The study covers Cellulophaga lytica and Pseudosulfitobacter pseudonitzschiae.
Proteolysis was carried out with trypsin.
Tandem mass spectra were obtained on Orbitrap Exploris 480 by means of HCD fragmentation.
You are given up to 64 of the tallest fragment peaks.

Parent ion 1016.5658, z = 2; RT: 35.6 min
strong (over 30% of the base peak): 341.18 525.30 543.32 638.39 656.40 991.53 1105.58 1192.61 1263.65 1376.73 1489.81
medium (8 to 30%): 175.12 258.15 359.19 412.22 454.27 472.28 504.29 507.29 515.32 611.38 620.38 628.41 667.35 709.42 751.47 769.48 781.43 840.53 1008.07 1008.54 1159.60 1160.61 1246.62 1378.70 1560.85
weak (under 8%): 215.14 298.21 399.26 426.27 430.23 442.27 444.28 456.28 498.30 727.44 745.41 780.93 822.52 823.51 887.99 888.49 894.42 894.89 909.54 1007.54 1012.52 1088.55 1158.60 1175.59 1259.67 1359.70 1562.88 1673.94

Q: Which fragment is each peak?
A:
ion	m/z
y1 +R	175.12
y4 +SNK	504.29
y5 +Y	667.35
y8 +PNL	991.53
y9 +N	1105.58
y10 +S	1192.61
y11 +A	1263.65
y12 +L	1376.73
y13 +L	1489.81
y13^2	745.41
y14 +A	1560.85
y14^2	780.93
y15 +I	1673.94
y16^2 +T	887.99
b3 +SGL	258.15
b4 +T	359.19
b5 +I	472.28
b6 +A	543.32
b7 +L	656.40
b8 +L	769.48
b9 +A	840.53
y9-NH3	1088.55
y11-NH3	1246.62
y12-NH3	1359.70
b4-H2O	341.18
b5-H2O	454.27
b6-H2O	525.30
b7-H2O	638.39
b8-H2O	751.47
b9-H2O	822.52
b10-H2O	909.54
a5	444.28
a6	515.32
a7	628.41
LT internal	215.14
IAL internal	298.21
LTIA internal	399.26
y14^2 M+1	781.43
y16^2 M+1	888.49

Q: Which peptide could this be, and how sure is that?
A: SGLTIALLASNPNLYSNKR (very strong, 99%)